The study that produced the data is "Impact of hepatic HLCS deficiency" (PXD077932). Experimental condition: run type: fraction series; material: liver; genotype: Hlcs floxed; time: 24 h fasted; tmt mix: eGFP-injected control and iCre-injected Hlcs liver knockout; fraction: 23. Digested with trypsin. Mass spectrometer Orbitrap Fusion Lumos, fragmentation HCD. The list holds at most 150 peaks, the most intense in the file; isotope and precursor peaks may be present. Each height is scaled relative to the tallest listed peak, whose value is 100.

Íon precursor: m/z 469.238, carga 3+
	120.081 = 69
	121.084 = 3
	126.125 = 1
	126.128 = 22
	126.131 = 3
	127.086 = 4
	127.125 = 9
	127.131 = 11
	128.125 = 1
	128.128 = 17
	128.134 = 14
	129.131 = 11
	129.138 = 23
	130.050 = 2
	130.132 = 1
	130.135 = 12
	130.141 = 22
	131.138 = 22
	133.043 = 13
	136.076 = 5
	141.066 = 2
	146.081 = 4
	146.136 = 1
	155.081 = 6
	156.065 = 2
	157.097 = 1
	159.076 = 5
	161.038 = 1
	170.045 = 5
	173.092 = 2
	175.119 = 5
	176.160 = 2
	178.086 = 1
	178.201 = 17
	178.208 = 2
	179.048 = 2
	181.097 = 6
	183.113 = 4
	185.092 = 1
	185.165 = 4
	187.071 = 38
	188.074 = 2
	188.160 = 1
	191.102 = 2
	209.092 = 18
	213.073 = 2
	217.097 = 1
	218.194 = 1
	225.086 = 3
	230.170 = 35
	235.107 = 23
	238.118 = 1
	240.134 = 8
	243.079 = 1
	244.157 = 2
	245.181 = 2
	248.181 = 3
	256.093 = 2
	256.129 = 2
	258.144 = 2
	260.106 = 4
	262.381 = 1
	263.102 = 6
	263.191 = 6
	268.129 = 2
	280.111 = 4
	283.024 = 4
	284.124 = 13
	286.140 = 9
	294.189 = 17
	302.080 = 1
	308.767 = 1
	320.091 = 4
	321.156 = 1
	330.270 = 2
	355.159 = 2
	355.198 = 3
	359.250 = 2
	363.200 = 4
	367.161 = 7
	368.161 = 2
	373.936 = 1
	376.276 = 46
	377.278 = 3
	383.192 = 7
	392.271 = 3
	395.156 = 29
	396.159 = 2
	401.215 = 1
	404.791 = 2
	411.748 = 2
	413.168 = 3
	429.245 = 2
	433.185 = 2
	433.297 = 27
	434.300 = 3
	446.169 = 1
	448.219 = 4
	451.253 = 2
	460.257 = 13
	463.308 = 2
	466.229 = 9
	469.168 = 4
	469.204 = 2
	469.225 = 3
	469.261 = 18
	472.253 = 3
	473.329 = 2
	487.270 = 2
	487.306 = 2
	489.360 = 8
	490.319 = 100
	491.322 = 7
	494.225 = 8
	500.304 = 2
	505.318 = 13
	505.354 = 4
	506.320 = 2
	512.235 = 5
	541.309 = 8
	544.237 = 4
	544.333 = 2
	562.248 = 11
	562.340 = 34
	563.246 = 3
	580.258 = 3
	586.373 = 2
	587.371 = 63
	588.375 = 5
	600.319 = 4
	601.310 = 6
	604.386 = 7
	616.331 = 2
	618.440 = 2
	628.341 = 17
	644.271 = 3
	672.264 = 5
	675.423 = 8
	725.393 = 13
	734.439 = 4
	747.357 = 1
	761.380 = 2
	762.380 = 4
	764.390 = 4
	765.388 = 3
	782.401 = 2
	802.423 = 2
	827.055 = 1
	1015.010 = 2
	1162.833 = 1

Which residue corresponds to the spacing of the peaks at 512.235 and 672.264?
The observed gap, 160.029, agrees with the residue mass of cysteine (C) with carbamidomethylation, 160.031.

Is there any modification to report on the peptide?
Yes, the peptide is modified: carbamidomethylation on C6 and a TMT 6/10/11-plex tag on K11.

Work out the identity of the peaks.
376.28 y1 +K[+229.1629]; 433.30 y2 +G; 490.32 y3 +G; 587.37 y4 +P; 294.19 y4++; 734.44 y5 +F; 284.12 b3 +EPG; 413.17 b4 +E; 512.24 b5 +V; 672.26 b6 +C[+57.0215]; 359.25 y1-NH3; 209.09 b2-H2O; 395.16 b4-H2O; 494.23 b5-H2O; 256.13 a3; 644.27 a6; 127.09 PG-CO internal; 155.08 PG internal; 159.08 GE-CO internal; 187.07 GE internal; 260.11 VC[+57.0215] internal; 268.13 GEV-H2O internal; 286.14 GEV internal; 383.19 PGEV internal; 446.17 GEVC[+57.0215] internal; 120.08 Imm-F; 133.04 Imm-C(cam); 230.17 whole tag; 126.13 reporter; 126.13 reporter; 126.13 reporter; 127.13 reporter; 127.13 reporter; 128.13 reporter; 128.13 reporter; 128.13 reporter; 129.13 reporter; 129.14 reporter; 130.13 reporter; 130.14 reporter; 130.14 reporter; 131.14 reporter; 121.08 Imm-F isotope; 188.07 GE internal isotope; 377.28 y1 isotope; 396.16 b4-H2O isotope; 434.30 y2 isotope; 491.32 y3 isotope; 588.38 y4 isotope

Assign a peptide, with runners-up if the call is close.
EPGEVC[+57.0215]FPGGK[+229.1629]
Match confidence: near certain

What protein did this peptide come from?
Peroxisomal coenzyme A diphosphatase NUDT7 (Nudt7, Q99P30), residues 67 to 77.

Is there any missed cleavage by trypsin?
Zero.